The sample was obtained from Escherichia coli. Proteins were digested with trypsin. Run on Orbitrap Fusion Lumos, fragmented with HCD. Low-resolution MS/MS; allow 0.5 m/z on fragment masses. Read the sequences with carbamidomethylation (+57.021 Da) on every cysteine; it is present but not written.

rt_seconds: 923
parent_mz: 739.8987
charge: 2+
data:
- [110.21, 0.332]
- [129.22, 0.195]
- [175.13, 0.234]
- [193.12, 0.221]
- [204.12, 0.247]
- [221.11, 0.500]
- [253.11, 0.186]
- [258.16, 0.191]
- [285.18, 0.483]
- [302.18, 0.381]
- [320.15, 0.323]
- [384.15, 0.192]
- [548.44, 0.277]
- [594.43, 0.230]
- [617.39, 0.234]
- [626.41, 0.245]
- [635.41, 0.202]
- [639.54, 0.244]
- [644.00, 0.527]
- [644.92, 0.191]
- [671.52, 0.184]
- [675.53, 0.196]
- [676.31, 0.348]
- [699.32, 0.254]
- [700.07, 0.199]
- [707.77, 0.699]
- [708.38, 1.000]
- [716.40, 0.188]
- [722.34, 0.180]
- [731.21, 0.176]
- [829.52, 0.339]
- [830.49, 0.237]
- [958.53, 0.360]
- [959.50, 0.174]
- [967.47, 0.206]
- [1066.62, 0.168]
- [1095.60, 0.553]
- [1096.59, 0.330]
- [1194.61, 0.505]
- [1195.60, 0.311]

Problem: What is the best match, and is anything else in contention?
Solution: HM[Oxidation]VHELVSNLRK
Confidence: almost certain

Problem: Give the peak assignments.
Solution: {"285.18": "b2 or y2-H2O", "384.15": "b3", "548.44": "y9++", "617.39": "y5", "671.52": "y11++", "699.32": "y6-NH3", "716.40": "y6", "731.21": "parent-H2O++", "829.52": "y7", "958.53": "y8", "959.50": "y8 iso1", "1095.60": "y9", "1096.59": "y9 iso1", "1194.61": "y10", "1195.60": "y10 iso1"}

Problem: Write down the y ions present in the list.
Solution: y5, y6, y7, y8, y9, y10 and y11.

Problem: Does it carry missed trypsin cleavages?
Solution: No cut occurred after R11, so the count is 1.

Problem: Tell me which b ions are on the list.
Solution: b3.